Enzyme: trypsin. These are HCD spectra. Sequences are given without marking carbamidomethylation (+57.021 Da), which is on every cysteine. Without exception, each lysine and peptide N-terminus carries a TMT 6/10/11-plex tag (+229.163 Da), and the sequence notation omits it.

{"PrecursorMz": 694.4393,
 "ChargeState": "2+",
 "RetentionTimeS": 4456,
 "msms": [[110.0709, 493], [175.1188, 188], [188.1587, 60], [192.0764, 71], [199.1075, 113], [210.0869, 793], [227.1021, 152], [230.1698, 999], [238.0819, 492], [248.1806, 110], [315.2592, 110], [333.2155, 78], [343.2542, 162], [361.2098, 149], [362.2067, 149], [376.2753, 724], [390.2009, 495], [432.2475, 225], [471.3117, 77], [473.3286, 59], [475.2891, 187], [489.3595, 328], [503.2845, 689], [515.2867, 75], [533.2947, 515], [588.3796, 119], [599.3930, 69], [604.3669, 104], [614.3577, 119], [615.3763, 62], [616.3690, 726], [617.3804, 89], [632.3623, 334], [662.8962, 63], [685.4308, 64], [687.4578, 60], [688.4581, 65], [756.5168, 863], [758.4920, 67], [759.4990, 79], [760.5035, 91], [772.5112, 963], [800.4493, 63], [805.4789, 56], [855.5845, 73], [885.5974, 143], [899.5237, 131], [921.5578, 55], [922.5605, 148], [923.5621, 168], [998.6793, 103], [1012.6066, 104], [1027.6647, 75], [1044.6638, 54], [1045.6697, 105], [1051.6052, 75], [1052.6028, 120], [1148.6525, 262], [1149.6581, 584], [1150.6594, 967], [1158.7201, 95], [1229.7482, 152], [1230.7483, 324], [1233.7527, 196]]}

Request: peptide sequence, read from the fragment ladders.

From precursor m/z 694.4393 and charge 2+, the neutral mass comes to 1386.864 Da.

y-ion series, C-terminus onward, starting at 19.018 (water plus a proton):
y1 376.2753: +357.2575 = K(+229.16)
y2 489.3595: +113.0842 = L/I
y 772.5112: +283.1517 = tentatively P + W, order unknown
y 885.5974: +113.0862 = L/I
y 998.6793: +113.0819 = L/I
Spacing between the final y ion and MH+: 389.19 = C(+57.02) with the terminal +229.16

b fragments, read from the N-terminus, starting with one proton (1.007):
b1 390.2009: +389.1936 = C(+57.02) with the terminal +229.16
b2 503.2845: +113.0836 = L/I
b3 616.3690: +113.0845 = L/I
b5 800.4493: +184.0803 = tentatively P + S, order unknown
b6 899.5237: +99.0744 = V
b7 1012.6066: +113.0829 = L/I
Last b ion to whole peptide (MH+, less water): 357.25 = K(+229.16)

These steps get as far as CLL[gap 184.0803]VLK, leaving the gaps open. Each L may be isoleucine.

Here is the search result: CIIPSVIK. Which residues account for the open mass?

184.0803 Da is PS, whose residues add up to 184.085.
The whole peptide comes to 1386.867 Da, against 1386.864 measured.

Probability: 99%
Peak labels:
  376.2753 y1
  489.3595 y2
  772.5112 y5
  885.5974 y6
  998.6793 y7
  390.2009 b1
  503.2845 b2
  616.3690 b3
  800.4493 b5
  899.5237 b6
  1012.6066 b7
  362.2067 a1
  475.2891 a2
  588.3796 a3
  685.4308 p-H2O^2
  230.1698 tag ion